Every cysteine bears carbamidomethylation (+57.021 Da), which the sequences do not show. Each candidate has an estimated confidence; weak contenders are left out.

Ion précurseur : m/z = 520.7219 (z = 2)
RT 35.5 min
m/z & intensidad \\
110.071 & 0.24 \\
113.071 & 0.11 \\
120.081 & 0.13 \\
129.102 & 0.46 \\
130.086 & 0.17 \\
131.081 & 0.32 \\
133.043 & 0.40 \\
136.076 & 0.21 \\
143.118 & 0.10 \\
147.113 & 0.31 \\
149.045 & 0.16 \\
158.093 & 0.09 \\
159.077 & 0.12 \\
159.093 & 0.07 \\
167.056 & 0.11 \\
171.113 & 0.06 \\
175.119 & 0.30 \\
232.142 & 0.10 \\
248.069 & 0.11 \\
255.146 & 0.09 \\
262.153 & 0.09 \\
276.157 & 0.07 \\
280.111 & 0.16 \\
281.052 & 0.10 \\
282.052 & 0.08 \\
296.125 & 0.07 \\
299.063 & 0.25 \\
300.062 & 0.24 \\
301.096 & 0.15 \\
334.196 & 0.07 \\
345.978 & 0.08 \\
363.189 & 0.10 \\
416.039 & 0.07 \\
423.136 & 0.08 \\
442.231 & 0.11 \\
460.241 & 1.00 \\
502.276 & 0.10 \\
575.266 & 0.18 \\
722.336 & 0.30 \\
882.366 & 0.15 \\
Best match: ASCFDPSEK, almost certain
PTMs: only the fixed ones | Calculated monoisotopic mass: 1039.4281 Da | Backbone bonds with an ion: 7 of 8 | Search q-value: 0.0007 | Species: Bombyx mori | Residues whose order the peaks leave open: A1-S2
Assigned peaks:
F immonium 120.081
y1-H2O 129.102
y1-NH3 130.086
a2 131.081
C(cam) immonium 133.043
y1 147.113
b2 159.077
int SC 248.069
y2 276.157
b3-H2O 301.096
y3 363.189
int CFD 423.136
y4-H2O 442.231
y4 460.241
y5 575.266
y6 722.336
y7 882.366

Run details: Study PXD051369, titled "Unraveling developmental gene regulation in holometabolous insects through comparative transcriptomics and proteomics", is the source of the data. In terms of species, the sample is from Bombyx mori. Cryo-milled whole animals lysed in LDS/DTT, short NuPAGE gel run, in-gel trypsin digestion, C18 StageTips; 50 cm C18 nanoLC, Orbitrap Exploris 480, positive mode, top-20 DDA; MaxQuant LFQ. Experimental condition: material: whole animal; time: egg, freshly laid (white); stage: egg. The enzyme used for digestion was trypsin. Instrument and fragmentation method: Orbitrap Exploris 480, HCD.